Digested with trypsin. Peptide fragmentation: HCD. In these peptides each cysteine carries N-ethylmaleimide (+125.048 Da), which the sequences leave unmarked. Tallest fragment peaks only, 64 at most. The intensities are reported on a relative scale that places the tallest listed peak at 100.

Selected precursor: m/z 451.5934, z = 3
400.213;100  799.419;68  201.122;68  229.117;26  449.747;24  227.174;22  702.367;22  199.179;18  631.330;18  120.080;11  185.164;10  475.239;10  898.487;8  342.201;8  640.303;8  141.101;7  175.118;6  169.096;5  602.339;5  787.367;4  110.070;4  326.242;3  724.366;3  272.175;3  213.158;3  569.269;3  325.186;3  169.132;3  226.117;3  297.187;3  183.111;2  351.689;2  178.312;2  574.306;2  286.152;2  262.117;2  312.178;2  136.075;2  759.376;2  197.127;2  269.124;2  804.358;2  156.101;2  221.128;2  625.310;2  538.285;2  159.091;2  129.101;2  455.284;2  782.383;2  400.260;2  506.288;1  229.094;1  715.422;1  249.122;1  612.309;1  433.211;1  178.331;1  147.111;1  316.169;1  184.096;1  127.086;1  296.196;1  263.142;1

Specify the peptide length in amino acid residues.
12 residues long.

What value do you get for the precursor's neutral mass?
Multiplying (m/z − 1.00728) by 3 gives a neutral mass of 1351.758 Da.

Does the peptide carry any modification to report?
No, nothing to report.

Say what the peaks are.
175.118: y1 +R
312.178: y2 +H
475.239: y3 +Y
574.306: y4 +V
631.330: y5 +G
316.169: y5++
702.367: y6 +A
351.689: y6++
799.419: y7 +P
400.213: y7++
898.487: y8 +V
449.747: y8++
506.288: y9++ +I
229.117: b2 +DL
342.201: b3 +L
455.284: b4 +I
201.122: a2
141.101: internal PA-CO
169.096: internal PA
169.132: internal VP-CO
185.164: internal IV-CO
197.127: internal VP
199.179: internal LL-CO
213.158: internal IV
226.117: internal PAG
227.174: internal LL
325.186: internal VPAG
326.242: internal LIV
625.310: internal PAGVYH
110.070: H immonium
136.075: Y immonium

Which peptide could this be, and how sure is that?
- DLLIVPAGVYHR, probability 99%

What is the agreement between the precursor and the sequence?
Since the calculated m/z is 451.5943, the error works out to -2.1 ppm.

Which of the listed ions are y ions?
y1, y2, y3, y4, y5, y6, y7, y8 and y9.

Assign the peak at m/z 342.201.
Assignment for m/z 342.201: b3, i.e. the first 3 residues (DLL), charge 1+.

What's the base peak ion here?
The ion observed at m/z 400.213 is y7++. It represents the last 7 residues (PAGVYHR), charge 2+.